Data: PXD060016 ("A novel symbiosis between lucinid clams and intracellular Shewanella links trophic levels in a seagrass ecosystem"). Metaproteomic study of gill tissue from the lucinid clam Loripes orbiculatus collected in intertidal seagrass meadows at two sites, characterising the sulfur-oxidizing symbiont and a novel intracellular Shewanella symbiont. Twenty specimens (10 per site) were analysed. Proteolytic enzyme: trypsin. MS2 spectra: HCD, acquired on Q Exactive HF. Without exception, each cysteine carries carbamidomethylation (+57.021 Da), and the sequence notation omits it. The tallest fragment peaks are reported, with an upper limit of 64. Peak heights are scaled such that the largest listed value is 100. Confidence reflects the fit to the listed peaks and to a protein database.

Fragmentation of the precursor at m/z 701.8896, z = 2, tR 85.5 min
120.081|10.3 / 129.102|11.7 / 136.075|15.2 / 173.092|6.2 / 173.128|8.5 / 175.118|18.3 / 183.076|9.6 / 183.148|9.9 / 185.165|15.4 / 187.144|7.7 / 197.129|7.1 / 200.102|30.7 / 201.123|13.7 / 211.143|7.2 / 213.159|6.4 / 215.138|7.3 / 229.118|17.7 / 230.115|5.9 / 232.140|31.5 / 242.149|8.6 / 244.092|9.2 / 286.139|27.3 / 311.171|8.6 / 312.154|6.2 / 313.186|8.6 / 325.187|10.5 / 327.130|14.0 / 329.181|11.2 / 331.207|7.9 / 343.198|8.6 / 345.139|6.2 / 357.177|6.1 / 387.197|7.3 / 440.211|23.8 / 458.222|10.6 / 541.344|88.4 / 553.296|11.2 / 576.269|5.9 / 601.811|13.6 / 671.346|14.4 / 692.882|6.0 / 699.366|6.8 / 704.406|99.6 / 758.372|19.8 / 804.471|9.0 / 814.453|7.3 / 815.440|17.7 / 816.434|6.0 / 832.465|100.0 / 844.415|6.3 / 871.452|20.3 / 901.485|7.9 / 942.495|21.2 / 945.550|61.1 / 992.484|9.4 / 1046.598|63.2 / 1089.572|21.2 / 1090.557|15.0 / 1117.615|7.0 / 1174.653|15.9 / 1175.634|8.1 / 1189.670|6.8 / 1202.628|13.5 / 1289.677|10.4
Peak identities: 832.465 is y7+; 704.406 is y6+; 541.344 is y5+; 1046.598 is y9+; 945.550 is y8+; 232.140 is y2+; 286.139 is b3+; 440.211 is b5-H2O+; 175.118 is y1+; 229.118 is b2+; 815.440 is y7-NH3+; 1174.653 is y11+; 185.165 is internal-LV-CO; 136.075 is Imm-Y; 201.123 is a2+; 329.181 is a4+; 553.296 is b6-H2O+; 458.222 is b5+; 325.187 is internal-TLQ-H2O; 1289.677 is y12+; 183.148 is internal-PL-CO; 244.092 is internal-DGA; 242.149 is internal-LQ; 343.198 is internal-TLQ; 331.207 is y3+; 187.144 is internal-TL-CO; 215.138 is internal-TL; 211.143 is internal-PL; 197.129 is internal-TL-H2O; 699.366 is b7+; 213.159 is internal-LV; 844.415 is b8-H2O+; 345.139 is internal-DGAT; 173.092 is internal-AT; 357.177 is b4+; 692.882 is parent-H2O++; 230.115 is internal-GAT
Plausible peptides:
* LDGATLQYPLVGR	very high, 99%
PTMs: none | Mass error: +2.2 ppm | Intensity explained: 71% | Backbone bonds with an ion: 11 of 12 | From protein: Small ribosomal subunit protein uS5 (rpsE, A0A9E4P432) | Precursor neutral mass: 1401.765 Da | Order not shown by the fragments: P9-L10